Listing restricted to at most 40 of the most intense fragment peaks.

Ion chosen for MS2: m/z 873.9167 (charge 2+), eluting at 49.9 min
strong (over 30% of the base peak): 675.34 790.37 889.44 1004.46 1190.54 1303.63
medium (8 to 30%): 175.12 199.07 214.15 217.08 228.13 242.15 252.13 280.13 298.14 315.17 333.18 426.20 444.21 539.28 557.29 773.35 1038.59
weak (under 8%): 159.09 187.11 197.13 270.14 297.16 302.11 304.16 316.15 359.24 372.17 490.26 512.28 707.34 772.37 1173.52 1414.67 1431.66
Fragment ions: 175.12 is y1 +R | 304.16 is y2 +E | 490.26 is y4 +SV | 675.34 is y6 +GQ | 790.37 is y7 +N[Deamidated] | 889.44 is y8 +V | 1004.46 is y9 +D | 1190.54 is y10 +W | 1303.63 is y11 +I | 217.08 is b2 +ES | 316.15 is b3 +V | 444.21 is b4 +Q | 557.29 is b5 +I | 772.37 is y7-H2O | 773.35 is y7-NH3 | 1173.52 is y10-NH3 | 1414.67 is y12-NH3 | 707.34 is y12-H2O 2+ | 199.07 is b2-H2O | 298.14 is b3-H2O | 426.20 is b4-H2O | 539.28 is b5-H2O | 187.11 is int. SV | 214.15 is int. QI-CO | 228.13 is int. VQ | 242.15 is int. QI | 297.16 is int. SVQ-H2O | 302.11 is int. WD | 315.17 is int. SVQ | 159.09 is immonium W
Sequence: ESVQIWDVN[Deamidated]GQSVER 99%
Modifications: deamidation on N9
Formula: C74H115N21O28
Mass error: -1.8 ppm
Explained intensity: 90%
Observed mass: 1745.819 Da
Residues the ladder does not order: E1-S2, G10-Q11, S12-V13

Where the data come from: The digesting enzyme was trypsin. Recorded with HCD fragmentation (instrument: Q Exactive Plus).